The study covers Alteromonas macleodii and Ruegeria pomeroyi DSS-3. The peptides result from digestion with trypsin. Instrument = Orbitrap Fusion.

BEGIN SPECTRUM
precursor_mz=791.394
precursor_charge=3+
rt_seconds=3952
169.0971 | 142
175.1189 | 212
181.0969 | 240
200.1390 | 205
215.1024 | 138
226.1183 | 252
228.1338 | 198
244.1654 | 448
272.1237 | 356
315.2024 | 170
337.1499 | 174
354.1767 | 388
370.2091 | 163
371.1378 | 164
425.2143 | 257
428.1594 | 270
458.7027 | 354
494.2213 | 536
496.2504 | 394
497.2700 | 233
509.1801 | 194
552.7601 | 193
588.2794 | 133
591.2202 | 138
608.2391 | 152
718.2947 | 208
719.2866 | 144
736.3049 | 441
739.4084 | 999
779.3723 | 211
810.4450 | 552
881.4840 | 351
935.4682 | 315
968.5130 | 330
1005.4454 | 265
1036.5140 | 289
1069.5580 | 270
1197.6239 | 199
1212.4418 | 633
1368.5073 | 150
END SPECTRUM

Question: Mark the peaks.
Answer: 244.1654 = y2, 315.2024 = y3, 739.4084 = y7, 370.2091 = y7^2, 810.4450 = y8, 881.4840 = y9, 968.5130 = y10, 1069.5580 = y11, 1197.6239 = y13, 228.1338 = b2, 736.3049 = b6, 1005.4454 = b9, 497.2700 = y5-NH3, 371.1378 = b3-NH3, 428.1594 = b4-NH3, 591.2202 = b5-NH3, 718.2947 = b6-H2O, 719.2866 = b6-NH3, 200.1390 = a2, 169.0971 = int AP, 226.1183 = int QP, 354.1767 = int PQQ, 425.2143 = int APQQ, 496.2504 = int PQQAA, 509.1801 = int C[Carbamidomethyl]GYQ

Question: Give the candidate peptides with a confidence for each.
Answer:
1. QVC[Carbamidomethyl]GYQPTAVAGATSAAPQQAAPK, secure, 99%